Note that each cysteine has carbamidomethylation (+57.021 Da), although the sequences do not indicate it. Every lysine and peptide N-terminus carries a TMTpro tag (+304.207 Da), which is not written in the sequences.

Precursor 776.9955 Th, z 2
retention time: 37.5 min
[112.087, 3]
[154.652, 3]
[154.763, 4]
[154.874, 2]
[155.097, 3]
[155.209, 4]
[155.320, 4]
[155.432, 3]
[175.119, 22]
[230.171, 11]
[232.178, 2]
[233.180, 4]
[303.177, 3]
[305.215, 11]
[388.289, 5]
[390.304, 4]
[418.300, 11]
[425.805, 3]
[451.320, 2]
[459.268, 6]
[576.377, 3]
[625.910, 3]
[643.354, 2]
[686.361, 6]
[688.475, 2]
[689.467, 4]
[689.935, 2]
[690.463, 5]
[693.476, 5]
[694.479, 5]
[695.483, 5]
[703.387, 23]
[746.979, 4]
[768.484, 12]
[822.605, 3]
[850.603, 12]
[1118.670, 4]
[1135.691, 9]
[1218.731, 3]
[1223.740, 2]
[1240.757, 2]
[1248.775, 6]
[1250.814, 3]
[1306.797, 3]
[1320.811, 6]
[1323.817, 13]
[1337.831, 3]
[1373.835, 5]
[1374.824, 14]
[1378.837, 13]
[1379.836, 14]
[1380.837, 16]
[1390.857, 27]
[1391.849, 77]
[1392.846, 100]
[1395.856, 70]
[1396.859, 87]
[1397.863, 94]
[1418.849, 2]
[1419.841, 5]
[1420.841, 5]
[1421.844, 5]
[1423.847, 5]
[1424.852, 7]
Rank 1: LKPFGVQR
Confidence: 0.95
Modifications: only the fixed ones
Formula: C60[13C]14H123N15[15N]4O16
Calculated mass: 1551.9746 Da
Protein: Glyoxylate reductase/hydroxypyruvate reductase (GRHPR, Q9UBQ7)
Residues: 172-179
Taxon: Homo sapiens
Residues whose order the peaks leave open: P3-F4
Assignments:
R-NH3 immonium 112.087
y1+ 175.119
y2+ 303.177
cleaved tag 305.215
a1+ 390.304
b1+ 418.300
y4+ 459.268
b5++ 576.377
b6++ 625.910
y6-NH3+ 686.361
b7++ 689.935
y6+ 703.387
precursor-NH3++ 768.484
a2+ 822.605
b2+ 850.603
y7-NH3+ 1118.670
y7+ 1135.691
b6+ 1250.814

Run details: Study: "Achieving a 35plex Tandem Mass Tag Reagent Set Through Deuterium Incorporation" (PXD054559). Species sampled: Homo sapiens. Conditions of this sample: material: cells. Digestion: trypsin. Fragment ions were generated by HCD.